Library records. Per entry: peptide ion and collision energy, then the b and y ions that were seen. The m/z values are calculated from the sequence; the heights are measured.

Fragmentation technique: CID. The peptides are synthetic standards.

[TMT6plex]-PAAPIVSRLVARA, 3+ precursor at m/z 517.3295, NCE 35
<pre>
- 317.19   1250 y3
- 398.26   1250 b2
- 416.26   3751 y4
- 469.30   10000 b3
- 511.32   7502 b8²⁺
- 529.35   5000 y5
- 541.35   3751 y10²⁺
- 567.86   1250 b9²⁺
- 576.86   2500 y11²⁺
- 612.38   3751 y12²⁺
- 617.40   7502 b10²⁺
- 652.92   7502 b11²⁺
- 679.43   7502 b5
- 778.50   1250 b6
</pre>

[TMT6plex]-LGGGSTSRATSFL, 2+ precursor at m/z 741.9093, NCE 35
<pre>
- 279.17   600 y2
- 343.25   2800 b1
- 366.20   100 y3
- 400.28   1400 b2
- 457.30   800 b3
- 473.27   1899 b8²⁺
- 508.79   500 b9²⁺
- 513.76   100 y10²⁺
- 514.32   1100 b4
- 538.29   400 y5
- 542.28   800 y11²⁺
- 559.31   1400 b10²⁺
- 570.79   100 y12²⁺
- 601.35   1100 b5
- 602.83   3899 b11²⁺
- 676.36   8198 b12²⁺
- 694.39   500 y6
- 702.40   2300 b6
- 781.42   1000 y7
- 789.43   1500 b7
- 882.47   700 y8
- 945.53   400 b8
- 969.50   600 y9
- 1016.57   200 b9
- 1026.52   1200 y10
- 1083.54   2100 y11
- 1117.62   200 b10
- 1140.56   10000 y12
- 1204.65   300 b11
- 1351.72   100 b12
</pre>

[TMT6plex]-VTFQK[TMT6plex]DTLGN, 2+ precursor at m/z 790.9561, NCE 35
<pre>
- 329.24   800 b1
- 430.29   500 b2
- 531.84   900 b5²⁺
- 577.35   400 b3
- 589.35   10000 b6²⁺
- 626.84   200 y9²⁺
- 639.88   2800 b7²⁺
- 696.42   4500 b8²⁺
- 705.41   600 b4
- 724.93   2300 b9²⁺
- 876.50   400 y6
- 1004.56   300 y7
- 1062.67   200 b5
- 1151.63   400 y8
- 1177.70   200 b6
- 1252.67   1100 y9
</pre>

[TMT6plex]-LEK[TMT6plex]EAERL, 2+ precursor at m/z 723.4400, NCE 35
<pre>
- 288.20   2316 y2
- 343.25   1263 b1
- 417.25   421 y3
- 472.30   3157 b2
- 479.80   1578 b4²⁺
- 488.28   10000 y4
- 515.32   1053 b5²⁺
- 552.32   526 y7²⁺
- 579.84   3157 b6²⁺
- 617.33   737 y5
- 657.89   9263 b7²⁺
- 829.55   1263 b3
- 958.60   6738 b4
- 974.58   3579 y6
- 1029.63   947 b5
- 1103.63   2106 y7
- 1158.68   5264 b6
</pre>

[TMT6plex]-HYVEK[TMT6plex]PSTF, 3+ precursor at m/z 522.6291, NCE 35
<pre>
- 166.09   100 y1
- 265.65   200 b2²⁺
- 267.13   500 y2
- 315.18   500 b3²⁺
- 367.23   500 b1
- 379.71   500 b4²⁺
- 404.74   800 y5²⁺
- 451.22   3301 y4
- 469.26   200 y6²⁺
- 530.29   400 b2
- 558.33   10000 b5²⁺
- 600.33   100 y8²⁺
- 606.86   100 b6²⁺
- 629.36   400 b3
- 650.38   800 b7²⁺
- 700.90   700 b8²⁺
- 758.40   200 b4
- 808.48   300 y5
- 937.52   300 y6
</pre>

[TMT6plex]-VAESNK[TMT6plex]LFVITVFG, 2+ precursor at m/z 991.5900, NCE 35
<pre>
- 529.32   588 b3
- 600.87   883 b7²⁺
- 674.41   2646 b8²⁺
- 723.94   8237 b9²⁺
- 780.48   9116 b10²⁺
- 831.01   9414 b11²⁺
- 880.54   4707 b12²⁺
- 954.07   10000 b13²⁺
- 1087.65   294 b6
- 1200.74   588 b7
- 1347.80   588 b8
- 1446.87   883 b9
- 1453.86   588 y11
- 1559.96   588 b10
- 1653.94   294 y13
</pre>

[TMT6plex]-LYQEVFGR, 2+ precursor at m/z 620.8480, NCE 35
<pre>
- 175.12   100 y1
- 232.14   200 y2
- 343.25   3301 b1
- 379.21   800 y3
- 478.28   7700 y4
- 506.32   2600 b2
- 634.38   1899 b3
- 735.38   3201 y6
- 763.42   10000 b4
- 862.49   6802 b5
- 898.44   7900 y7
- 1009.56   2800 b6
- 1066.58   2300 b7
</pre>

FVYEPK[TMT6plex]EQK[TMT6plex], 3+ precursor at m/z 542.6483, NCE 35
<pre>
- 247.14   1000 b2
- 376.28   1400 y1
- 410.21   800 b3
- 495.82   600 y4²⁺
- 497.28   300 b6²⁺
- 504.33   900 y2
- 561.81   600 b7²⁺
- 608.87   3999 y6²⁺
- 625.83   1000 b8²⁺
- 633.38   500 y3
- 690.40   10000 y7²⁺
</pre>

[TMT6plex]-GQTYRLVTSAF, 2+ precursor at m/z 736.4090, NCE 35
<pre>
- 237.12   400 y2
- 287.19   500 b1
- 324.16   200 y3
- 397.23   100 y7²⁺
- 415.25   1000 b2
- 418.23   2000 b5²⁺
- 425.20   200 y4
- 474.78   2700 b6²⁺
- 478.76   100 y8²⁺
- 516.30   1400 b3
- 524.27   1600 y5
- 529.29   100 y9²⁺
- 574.83   1300 b8²⁺
- 593.32   300 y10²⁺
- 618.35   7798 b9²⁺
- 637.36   300 y6
- 653.87   10000 b10²⁺
- 679.36   1300 b4
- 793.46   1000 y7
- 835.46   400 b5
- 948.55   300 b6
- 956.52   900 y8
- 1047.61   1200 b7
- 1057.57   1100 y9
- 1148.66   600 b8
- 1185.63   500 y10
- 1235.69   200 b9
- 1306.73   200 b10
</pre>

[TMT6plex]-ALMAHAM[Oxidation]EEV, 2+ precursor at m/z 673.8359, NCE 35
<pre>
- 301.21   100 b1
- 376.17   100 y3
- 377.22   600 b5²⁺
- 412.74   1100 b6²⁺
- 414.29   200 b2
- 486.25   2400 b7²⁺
- 523.21   400 y4
- 545.33   400 b3
- 550.78   3601 b8²⁺
- 594.24   300 y5
- 615.30   10000 b9²⁺
- 616.37   1400 b4
- 731.30   400 y6
- 753.43   1500 b5
- 802.34   200 y7
- 824.47   1300 b6
- 971.50   100 b7
</pre>

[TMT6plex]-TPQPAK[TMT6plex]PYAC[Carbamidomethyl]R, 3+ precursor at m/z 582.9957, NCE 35
<pre>
- 175.12   200 y1
- 331.22   2100 b1
- 335.15   100 y2
- 406.19   100 y3
- 512.28   500 y6²⁺
- 541.34   5200 b6²⁺
- 547.80   300 y7²⁺
- 556.33   1100 b3
- 569.25   3101 y4
- 596.33   3601 y8²⁺
- 660.36   200 y9²⁺
- 666.30   2100 y5
- 671.40   700 b8²⁺
- 706.92   800 b9²⁺
- 708.88   10000 y10²⁺
- 724.42   200 b5
- 786.93   2000 b10²⁺
- 1023.56   200 y6
- 1191.65   700 y8
</pre>

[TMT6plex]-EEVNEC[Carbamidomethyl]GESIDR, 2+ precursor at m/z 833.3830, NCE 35
<pre>
- 290.15   300 y2
- 359.21   2800 b1
- 403.23   300 y3
- 488.26   5601 b2
- 490.26   5298 y4
- 587.32   3301 b3
- 619.30   300 y5
- 676.33   1300 y6
- 701.37   3899 b4
- 836.36   200 y7
- 965.40   1400 y8
- 990.44   2000 b6
- 1047.46   1100 b7
- 1079.44   3301 y9
- 1176.50   6499 b8
- 1178.51   4399 y10
- 1263.54   1300 b9
- 1307.55   2900 y11
- 1376.62   700 b10
- 1491.65   10000 b11
</pre>